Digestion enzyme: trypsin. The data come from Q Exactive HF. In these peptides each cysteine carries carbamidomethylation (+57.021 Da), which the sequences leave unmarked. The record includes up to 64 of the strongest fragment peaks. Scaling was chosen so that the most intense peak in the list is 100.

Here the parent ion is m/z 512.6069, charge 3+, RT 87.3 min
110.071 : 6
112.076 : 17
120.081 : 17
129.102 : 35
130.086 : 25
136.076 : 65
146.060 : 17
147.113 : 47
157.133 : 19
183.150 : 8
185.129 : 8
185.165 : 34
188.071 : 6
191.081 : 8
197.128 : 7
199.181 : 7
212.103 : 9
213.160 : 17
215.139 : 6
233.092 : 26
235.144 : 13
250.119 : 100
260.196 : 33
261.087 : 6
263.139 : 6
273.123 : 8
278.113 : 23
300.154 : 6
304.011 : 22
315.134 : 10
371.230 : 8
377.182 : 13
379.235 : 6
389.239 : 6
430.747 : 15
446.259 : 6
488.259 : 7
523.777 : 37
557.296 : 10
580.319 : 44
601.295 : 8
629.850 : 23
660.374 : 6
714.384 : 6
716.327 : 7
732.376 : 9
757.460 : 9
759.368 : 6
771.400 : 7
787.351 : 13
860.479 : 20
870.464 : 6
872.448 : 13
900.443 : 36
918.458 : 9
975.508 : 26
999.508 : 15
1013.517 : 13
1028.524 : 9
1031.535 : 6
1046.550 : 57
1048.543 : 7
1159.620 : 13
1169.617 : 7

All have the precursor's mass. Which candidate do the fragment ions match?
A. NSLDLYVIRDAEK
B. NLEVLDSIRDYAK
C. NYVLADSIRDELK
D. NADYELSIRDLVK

C = NYVLADSIRDELK. Tally of matched b and y ions: 1 for A, 2 for B, 15 for C and 1 for D.

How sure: 99%
Peaks accounted for: y1-H2O (129.102) | y1-NH3 (130.086) | Imm-Y (136.076) | y1 (147.113) | internal LA-CO (157.133) | internal LA (185.129) | internal VL-CO (185.165) | internal VL (213.160) | internal YV-CO (235.144) | a2 (250.119) | y2 (260.196) | b2-NH3 (261.087) | internal YV (263.139) | b2 (278.113) | internal LAD (300.154) | y3-H2O (371.230) | b3 (377.182) | y3 (389.239) | y7++ (430.747) | y8++ (488.259) | y9++ (523.777) | y10++ (580.319) | y11++ (629.850) | y5 (660.374) | y7 (860.479) | y8 (975.508) | y9 (1046.550) | y10 (1159.620)